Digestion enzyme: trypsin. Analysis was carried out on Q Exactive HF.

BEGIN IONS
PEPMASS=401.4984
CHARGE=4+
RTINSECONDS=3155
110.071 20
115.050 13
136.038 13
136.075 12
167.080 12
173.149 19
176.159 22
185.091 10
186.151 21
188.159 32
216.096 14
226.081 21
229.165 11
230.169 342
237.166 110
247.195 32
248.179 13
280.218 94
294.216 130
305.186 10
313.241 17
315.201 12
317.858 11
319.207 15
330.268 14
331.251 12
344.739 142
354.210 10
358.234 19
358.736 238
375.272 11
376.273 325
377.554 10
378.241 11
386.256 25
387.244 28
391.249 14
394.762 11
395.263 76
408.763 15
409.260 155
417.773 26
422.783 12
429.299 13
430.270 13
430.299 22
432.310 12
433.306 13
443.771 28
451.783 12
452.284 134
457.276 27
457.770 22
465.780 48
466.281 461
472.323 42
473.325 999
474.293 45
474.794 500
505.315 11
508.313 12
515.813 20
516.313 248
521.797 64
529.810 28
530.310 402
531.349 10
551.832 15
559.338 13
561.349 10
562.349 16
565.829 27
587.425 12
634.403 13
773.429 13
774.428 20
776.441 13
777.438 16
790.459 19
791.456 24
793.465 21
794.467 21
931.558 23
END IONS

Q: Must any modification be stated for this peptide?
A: Yes, the peptide carries a TMT 6/10/11-plex tag on the N-terminus, a TMT 6/10/11-plex tag on K1 and a TMT 6/10/11-plex tag on K8.

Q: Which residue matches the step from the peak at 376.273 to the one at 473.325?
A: Spacing 97.052 -> proline (P), residue mass 97.053.

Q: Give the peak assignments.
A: 376.273 y1, 473.325 y2, 237.166 y2^2, 587.425 b1, 294.216 b1^2, 358.736 b2^2, 409.260 b3^2, 931.558 b4, 466.281 b4^2, 530.310 b5^2, 565.829 b6^2, 457.276 b4-18^2, 457.770 b4-17^2, 521.797 b5-17^2, 216.096 int(TN), 230.169 tag ion

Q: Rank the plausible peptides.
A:
- (tmt)-K(tmt)ETNQAPK(tmt) | 0.99

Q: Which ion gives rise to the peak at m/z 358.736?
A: m/z 358.736: b2^2, the first 2 residues (KE), charge 2+.

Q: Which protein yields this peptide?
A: Leucine-rich repeat-containing protein 59 (Lrrc59, Q5RJR8, Rattus norvegicus), residues 219 to 226.

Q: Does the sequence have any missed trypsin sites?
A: Yes, 1; the enzyme did not cut after K1.